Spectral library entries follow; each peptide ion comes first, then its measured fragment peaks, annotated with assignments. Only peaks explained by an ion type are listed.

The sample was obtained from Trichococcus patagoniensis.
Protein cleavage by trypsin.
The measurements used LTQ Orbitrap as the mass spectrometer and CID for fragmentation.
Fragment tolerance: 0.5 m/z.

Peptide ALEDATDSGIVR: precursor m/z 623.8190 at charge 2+
531.40:3607 y_5
532.30:1657 y_5 isotope
601.28:1122 b_6
614.85:10000 prec-H2O^2+
747.50:4132 y_7
933.16:5011 y_9
1062.42:6459 y_10
Match confidence: high, 99%

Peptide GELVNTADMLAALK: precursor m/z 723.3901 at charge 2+
300.10:3035 b_3
398.83:2427 b_4
630.34:3962 y_12^2+
713.98:3254 prec-H2O^2+
930.98:3892 b_9
1044.13:1103 b_10
1047.09:10000 y_10
1299.22:1407 b_13
Match confidence: high, 99%

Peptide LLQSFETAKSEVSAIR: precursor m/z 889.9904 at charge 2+
446.27:1957 y_4
545.35:3319 y_5
572.34:7869 b_5-NH3
573.36:3071 b_5-NH3 isotope
669.59:1699 y_12^2+
674.39:1699 y_6
700.33:987 b_6-H2O
712.94:3151 y_13^2+
743.25:1121 y_7-H2O
761.30:9994 y_7
762.49:2420 y_7 isotope
801.23:1092 b_7-H2O
833.40:3527 y_15^2+
871.36:3224 y_8-H2O
881.16:7630 prec-H2O^2+
960.47:5646 y_9
1061.51:10000 y_10
1062.40:3215 y_10 isotope
1105.46:1301 b_10
1190.47:6356 y_11
1191.62:3414 y_11 isotope
1234.41:1541 b_11
1333.53:3187 b_12
1337.58:1811 y_12
1424.75:4228 y_13
1425.57:1800 y_13 isotope
1604.63:2578 b_15
1605.57:1868 b_15 isotope
Match confidence: high, 99%